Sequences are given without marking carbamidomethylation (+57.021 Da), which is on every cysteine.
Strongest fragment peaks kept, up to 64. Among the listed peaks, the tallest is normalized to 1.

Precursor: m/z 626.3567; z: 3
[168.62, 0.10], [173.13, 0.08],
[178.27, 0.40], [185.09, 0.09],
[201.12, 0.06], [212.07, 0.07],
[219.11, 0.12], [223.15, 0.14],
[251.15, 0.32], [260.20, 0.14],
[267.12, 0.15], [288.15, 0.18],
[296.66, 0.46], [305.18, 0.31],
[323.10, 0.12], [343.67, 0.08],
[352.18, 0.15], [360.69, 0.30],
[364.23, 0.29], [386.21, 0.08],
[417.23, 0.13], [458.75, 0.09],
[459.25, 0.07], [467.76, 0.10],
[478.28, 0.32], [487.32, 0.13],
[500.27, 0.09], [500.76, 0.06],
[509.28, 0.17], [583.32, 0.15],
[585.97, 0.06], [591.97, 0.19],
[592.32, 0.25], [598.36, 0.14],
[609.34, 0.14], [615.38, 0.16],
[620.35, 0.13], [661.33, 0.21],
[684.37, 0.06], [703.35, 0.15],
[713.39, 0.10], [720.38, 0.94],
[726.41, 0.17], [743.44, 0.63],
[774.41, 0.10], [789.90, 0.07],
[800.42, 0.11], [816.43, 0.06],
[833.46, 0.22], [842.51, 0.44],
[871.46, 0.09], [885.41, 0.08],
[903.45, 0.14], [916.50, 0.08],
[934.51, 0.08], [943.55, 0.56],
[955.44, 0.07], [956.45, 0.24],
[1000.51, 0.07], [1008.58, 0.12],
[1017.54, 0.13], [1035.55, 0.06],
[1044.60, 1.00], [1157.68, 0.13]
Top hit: HLINNQLTTVQQNLIK
Confidence: confident, 99%
Mods: none
Molecular formula: C82H141N25O25
Precursor mass error: -2.5 ppm
Explained intensity: 69%
Bond coverage: 12 of 15
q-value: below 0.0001
Source protein: ATP synthase subunit a (ATP6, K9MVJ5)
Protein positions: 36-51
Neutral mass: 1876.048 Da
Residues whose order the peaks leave open: H1-L2, N13-L14, I15-K16
Fragment assignments:
[168.62, 0.10] n/a, [173.13, 0.08] int(TV-CO),
[178.27, 0.40] n/a, [185.09, 0.09] n/a,
[201.12, 0.06] int(TV), [212.07, 0.07] n/a,
[219.11, 0.12] n/a, [223.15, 0.14] a2,
[251.15, 0.32] b2, [260.20, 0.14] y2,
[267.12, 0.15] n/a, [288.15, 0.18] b5-NH3 2+,
[296.66, 0.46] b5 2+, [305.18, 0.31] n/a,
[323.10, 0.12] n/a, [343.67, 0.08] n/a,
[352.18, 0.15] b6-NH3 2+, [360.69, 0.30] b6 2+,
[364.23, 0.29] b3, [386.21, 0.08] n/a,
[417.23, 0.13] b7 2+, [458.75, 0.09] b8-H2O 2+,
[459.25, 0.07] b8-NH3 2+, [467.76, 0.10] b8 2+,
[478.28, 0.32] b4, [487.32, 0.13] y4,
[500.27, 0.09] n/a, [500.76, 0.06] n/a,
[509.28, 0.17] b9-H2O 2+, [583.32, 0.15] n/a,
[585.97, 0.06] n/a, [591.97, 0.19] n/a,
[592.32, 0.25] b5, [598.36, 0.14] n/a,
[609.34, 0.14] n/a, [615.38, 0.16] y5,
[620.35, 0.13] prec-H2O 3+, [661.33, 0.21] n/a,
[684.37, 0.06] n/a, [703.35, 0.15] b6-NH3,
[713.39, 0.10] n/a, [720.38, 0.94] b6,
[726.41, 0.17] y6-NH3, [743.44, 0.63] y6,
[774.41, 0.10] n/a, [789.90, 0.07] n/a,
[800.42, 0.11] b14-H2O 2+, [816.43, 0.06] b7-NH3,
[833.46, 0.22] b7, [842.51, 0.44] y7,
[871.46, 0.09] n/a, [885.41, 0.08] n/a,
[903.45, 0.14] n/a, [916.50, 0.08] b8-H2O,
[934.51, 0.08] b8, [943.55, 0.56] y8,
[955.44, 0.07] n/a, [956.45, 0.24] n/a,
[1000.51, 0.07] n/a, [1008.58, 0.12] n/a,
[1017.54, 0.13] b9-H2O, [1035.55, 0.06] b9,
[1044.60, 1.00] y9, [1157.68, 0.13] y10

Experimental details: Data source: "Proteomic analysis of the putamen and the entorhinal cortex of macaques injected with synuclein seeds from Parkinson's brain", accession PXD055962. Recorded for this sample: organism: Papio (baboon). Cleaved with trypsin. Acquisition: HCD on Orbitrap Fusion Lumos.